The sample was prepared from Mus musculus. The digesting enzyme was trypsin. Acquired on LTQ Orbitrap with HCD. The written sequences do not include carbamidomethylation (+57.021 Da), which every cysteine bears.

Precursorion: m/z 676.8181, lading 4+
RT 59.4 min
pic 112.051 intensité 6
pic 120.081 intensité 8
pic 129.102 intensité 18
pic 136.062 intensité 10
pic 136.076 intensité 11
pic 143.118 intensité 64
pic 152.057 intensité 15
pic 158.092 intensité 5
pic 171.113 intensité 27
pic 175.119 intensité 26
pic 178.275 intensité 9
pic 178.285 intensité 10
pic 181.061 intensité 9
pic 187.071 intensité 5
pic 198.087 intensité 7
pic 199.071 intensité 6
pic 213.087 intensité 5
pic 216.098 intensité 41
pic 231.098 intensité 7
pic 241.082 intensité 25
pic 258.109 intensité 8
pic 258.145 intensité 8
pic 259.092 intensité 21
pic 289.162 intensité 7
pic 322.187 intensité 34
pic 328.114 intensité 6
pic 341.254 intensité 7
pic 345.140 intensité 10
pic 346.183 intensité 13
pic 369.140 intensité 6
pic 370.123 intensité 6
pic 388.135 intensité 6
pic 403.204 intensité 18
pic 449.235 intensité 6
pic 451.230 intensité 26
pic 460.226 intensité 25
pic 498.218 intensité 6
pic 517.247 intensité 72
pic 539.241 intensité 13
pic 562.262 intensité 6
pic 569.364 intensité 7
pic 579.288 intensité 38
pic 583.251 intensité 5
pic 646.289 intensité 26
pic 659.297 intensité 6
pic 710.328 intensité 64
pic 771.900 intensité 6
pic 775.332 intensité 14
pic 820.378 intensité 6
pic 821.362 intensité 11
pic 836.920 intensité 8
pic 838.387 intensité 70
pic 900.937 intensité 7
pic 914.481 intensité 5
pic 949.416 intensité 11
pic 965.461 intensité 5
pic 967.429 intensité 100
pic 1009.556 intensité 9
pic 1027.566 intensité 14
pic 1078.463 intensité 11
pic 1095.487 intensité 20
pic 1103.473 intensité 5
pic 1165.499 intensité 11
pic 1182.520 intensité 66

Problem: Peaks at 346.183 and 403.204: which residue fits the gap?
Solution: The match is glycine (G): gap 57.021, residue mass 57.021.

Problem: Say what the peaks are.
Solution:
- 175.119: y1 +R
- 289.162: y3 +GG
- 346.183: y4 +G
- 403.204: y5 +G
- 460.226: y6 +G
- 517.247: y7 +G
- 646.289: y8 +E
- 775.332: y9 +E
- 341.254: b3 +KVI
- 569.364: b5 +EV
- 914.481: b8 +EES
- 1027.566: b9 +I
- 771.900: b13^2+
- 900.937: b15^2+ +EE
- 965.461: b16^2+ +E
- 158.092: y1-NH3
- 449.235: b8-NH3^2+
- 1009.556: b9-H2O
- 370.123: internal EEE-H2O
- 388.135: internal EEE

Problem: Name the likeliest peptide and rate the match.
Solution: KVIEVEESIKEEEEEEEEGGGGGGR
P(correct): 0.99
Close rivals: none close

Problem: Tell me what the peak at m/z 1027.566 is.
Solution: The ion b9 gives the peak at m/z 1027.566; it corresponds to the first 9 residues (KVIEVEESI), charge 1+.

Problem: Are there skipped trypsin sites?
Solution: Yes, 2; the enzyme did not cut after K1 and K10.

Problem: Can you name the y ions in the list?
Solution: y1, y3, y4, y5, y6, y7, y8 and y9.